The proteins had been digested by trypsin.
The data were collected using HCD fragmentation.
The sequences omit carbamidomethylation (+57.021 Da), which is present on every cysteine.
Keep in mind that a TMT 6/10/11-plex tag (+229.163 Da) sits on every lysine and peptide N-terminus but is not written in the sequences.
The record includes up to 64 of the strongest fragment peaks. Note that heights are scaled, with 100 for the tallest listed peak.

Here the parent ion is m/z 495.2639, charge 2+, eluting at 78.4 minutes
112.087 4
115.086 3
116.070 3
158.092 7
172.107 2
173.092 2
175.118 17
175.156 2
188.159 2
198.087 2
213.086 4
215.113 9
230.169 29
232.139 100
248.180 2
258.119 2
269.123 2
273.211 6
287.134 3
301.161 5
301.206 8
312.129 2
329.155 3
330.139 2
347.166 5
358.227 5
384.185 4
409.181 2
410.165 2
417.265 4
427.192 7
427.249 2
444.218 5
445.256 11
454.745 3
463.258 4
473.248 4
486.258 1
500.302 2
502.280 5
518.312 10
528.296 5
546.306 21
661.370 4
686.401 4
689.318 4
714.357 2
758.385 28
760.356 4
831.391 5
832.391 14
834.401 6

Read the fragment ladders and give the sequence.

With a charge of 2+, the precursor at m/z 495.2639 amounts to 988.513 Da as a neutral molecule.

Series: y; read from: C-terminus; start: water plus a proton (19.018):
y1 175.118: +156.100 = R
y2 232.139: +57.021 = G
y3 347.166: +115.027 = D
y4 444.218: +97.052 = P
y ion 689.318: +245.100 = a gap, perhaps M + N
Remaining mass between the last y ion and MH+: 300.20 = A with the terminal +229.16

b ions read from the N-terminal end; the starting point is a proton (1.007):
b1 301.206: +300.199 = A with the terminal +229.16
b2 358.227: +57.021 = G
b3 445.256: +87.029 = S
b4 546.306: +101.050 = T
b6 758.385: +212.079 = a gap, perhaps D + P
Gap from the last b ion to MH+ - H2O: 213.12 = a gap, perhaps G + R, or N + V

The peptide in the match is AGSTPDGR, at 988.514 Da by calculation.

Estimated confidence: 99%
Ion assignments:
| m/z | ion |
|---|---|
| 175.118 | y1 |
| 232.139 | y2 |
| 347.166 | y3 |
| 444.218 | y4 |
| 689.318 | y7 |
| 301.206 | b1 |
| 358.227 | b2 |
| 445.256 | b3 |
| 546.306 | b4 |
| 758.385 | b6 |
| 158.092 | y1-NH3 |
| 215.113 | y2-NH3 |
| 329.155 | y3-H2O |
| 330.139 | y3-NH3 |
| 427.192 | y4-NH3 |
| 427.249 | b3-H2O |
| 528.296 | b4-H2O |
| 273.211 | a1 |
| 417.265 | a3 |
| 518.312 | a4 |
| 486.258 | precursor-H2O++ |
| 213.086 | internal-PD |
| 112.087 | imm. R-NH3 |
| 230.169 | tag ion |